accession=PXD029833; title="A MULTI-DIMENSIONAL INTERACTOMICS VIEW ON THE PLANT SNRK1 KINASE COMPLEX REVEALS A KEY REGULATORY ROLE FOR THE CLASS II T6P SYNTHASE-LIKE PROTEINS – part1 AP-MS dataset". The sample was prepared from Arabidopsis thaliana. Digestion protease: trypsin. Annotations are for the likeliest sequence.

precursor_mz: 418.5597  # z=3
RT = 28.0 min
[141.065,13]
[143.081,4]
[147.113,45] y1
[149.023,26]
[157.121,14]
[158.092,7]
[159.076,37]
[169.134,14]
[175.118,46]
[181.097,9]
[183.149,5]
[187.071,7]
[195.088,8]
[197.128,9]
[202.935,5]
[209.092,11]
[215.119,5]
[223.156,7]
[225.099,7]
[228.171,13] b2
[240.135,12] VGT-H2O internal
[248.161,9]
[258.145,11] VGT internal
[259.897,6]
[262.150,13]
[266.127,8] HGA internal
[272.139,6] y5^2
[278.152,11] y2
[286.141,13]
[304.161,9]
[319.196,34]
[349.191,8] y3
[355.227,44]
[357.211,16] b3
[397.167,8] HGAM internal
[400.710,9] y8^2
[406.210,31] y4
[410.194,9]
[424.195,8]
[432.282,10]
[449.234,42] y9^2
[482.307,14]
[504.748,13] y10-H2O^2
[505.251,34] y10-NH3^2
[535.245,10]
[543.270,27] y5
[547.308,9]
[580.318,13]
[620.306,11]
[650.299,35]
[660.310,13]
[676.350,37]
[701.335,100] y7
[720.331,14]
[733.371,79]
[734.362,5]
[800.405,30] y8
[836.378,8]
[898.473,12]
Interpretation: VKEPVGTHGAMK - 99%
Molecular formula: C54H92N16O16S; Intensity explained: 39%; Neutral mass: 1252.657 Da; Residues whose order the peaks leave open: V1-K2, G6-T7
Likely co-fragmented peptide: TGEDIATK, 2+, precursor 417.71. Ions: 159.076: b2 | 248.161: y2 | 319.196: y3 | 432.282: y4 | 547.308: y5 | 676.350: y6 | 733.371: y7